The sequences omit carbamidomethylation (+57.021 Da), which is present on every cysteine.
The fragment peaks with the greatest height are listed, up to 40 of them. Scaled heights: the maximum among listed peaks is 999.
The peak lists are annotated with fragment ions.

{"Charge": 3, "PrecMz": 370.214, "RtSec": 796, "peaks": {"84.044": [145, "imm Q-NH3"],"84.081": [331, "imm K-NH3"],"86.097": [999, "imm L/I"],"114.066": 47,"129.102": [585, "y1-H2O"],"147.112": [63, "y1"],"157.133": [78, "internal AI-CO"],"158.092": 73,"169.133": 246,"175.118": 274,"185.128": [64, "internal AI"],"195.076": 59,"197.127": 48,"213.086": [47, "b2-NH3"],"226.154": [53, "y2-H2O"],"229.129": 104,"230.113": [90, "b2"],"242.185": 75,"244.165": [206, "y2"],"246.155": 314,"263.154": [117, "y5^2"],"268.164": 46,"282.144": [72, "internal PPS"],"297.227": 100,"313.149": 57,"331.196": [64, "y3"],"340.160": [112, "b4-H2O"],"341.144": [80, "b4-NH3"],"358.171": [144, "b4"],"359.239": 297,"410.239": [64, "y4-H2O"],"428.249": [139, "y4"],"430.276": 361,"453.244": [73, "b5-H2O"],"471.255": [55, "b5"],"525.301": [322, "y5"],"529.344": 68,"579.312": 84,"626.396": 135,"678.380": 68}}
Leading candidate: QTGAILPPSPK
Confidence in the match: highly likely
Elemental formula: C50H85N13O15
Calculated mass: 1107.6288 Da
Intensity explained: 61%
Bonds covered: 8 of 10
From protein: Lipoamide acyltransferase component of branched-chain alpha-keto acid dehydrogenase complex, mitochondrial (Dbt, P53395)
Residues: 212-222
Observed mass: 1107.620 Da
Order taken from the database: Q1-T2, G3-A4

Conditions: The sample was prepared from Mus musculus. Sample conditions: treatment: anti-DBT antibody pull-down. Digestion enzyme: trypsin. Spectra from Q Exactive, fragmentation method HCD.